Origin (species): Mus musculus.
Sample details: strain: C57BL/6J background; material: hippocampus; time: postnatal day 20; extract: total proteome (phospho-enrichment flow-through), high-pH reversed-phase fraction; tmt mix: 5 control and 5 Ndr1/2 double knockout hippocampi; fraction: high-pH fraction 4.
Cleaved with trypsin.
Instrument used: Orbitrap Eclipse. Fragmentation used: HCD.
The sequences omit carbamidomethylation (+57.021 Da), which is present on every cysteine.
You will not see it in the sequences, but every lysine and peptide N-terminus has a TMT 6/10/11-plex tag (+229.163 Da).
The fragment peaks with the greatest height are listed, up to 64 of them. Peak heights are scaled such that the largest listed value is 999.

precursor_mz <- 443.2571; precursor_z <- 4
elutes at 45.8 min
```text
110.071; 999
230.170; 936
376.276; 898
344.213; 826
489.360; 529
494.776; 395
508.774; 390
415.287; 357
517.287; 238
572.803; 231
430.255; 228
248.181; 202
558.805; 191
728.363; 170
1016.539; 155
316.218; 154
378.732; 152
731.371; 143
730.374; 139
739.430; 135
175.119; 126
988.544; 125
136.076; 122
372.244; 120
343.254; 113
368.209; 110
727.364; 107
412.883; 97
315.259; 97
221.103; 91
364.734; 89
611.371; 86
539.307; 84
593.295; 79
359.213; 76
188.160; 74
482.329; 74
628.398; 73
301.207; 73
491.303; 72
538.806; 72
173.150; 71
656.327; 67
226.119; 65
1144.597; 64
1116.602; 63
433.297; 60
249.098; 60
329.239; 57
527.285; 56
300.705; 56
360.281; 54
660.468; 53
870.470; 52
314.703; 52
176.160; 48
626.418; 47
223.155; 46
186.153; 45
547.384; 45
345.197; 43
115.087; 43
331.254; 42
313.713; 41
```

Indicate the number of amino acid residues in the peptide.
10 residues.

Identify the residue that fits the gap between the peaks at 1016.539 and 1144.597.
The match is glutamine (Q): gap 128.058, residue mass 128.059.

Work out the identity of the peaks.
y1 376.276 | y2 489.360 | y3 626.418 | y3^2+ 313.713 | b1 343.254 | b3 628.398 | b3^2+ 314.703 | b4^2+ 378.732 | b6 1016.539 | b6^2+ 508.774 | b7 1144.597 | b7^2+ 572.803 | b2-17 482.329 | b3-17 611.371 | b4-17 739.430 | b5-17 870.470 | a1 315.259 | a6 988.544 | a7 1116.602 | Imm-H 110.071 | tag ion 230.170

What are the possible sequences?
LREQMEQHLK
How sure: 99%

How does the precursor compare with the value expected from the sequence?
The calculated m/z comes out at 443.2579, for an error of -1.7 ppm.

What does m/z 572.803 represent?
The ion observed at m/z 572.803 is b7^2+. It represents the first 7 residues (LREQMEQ), charge 2+.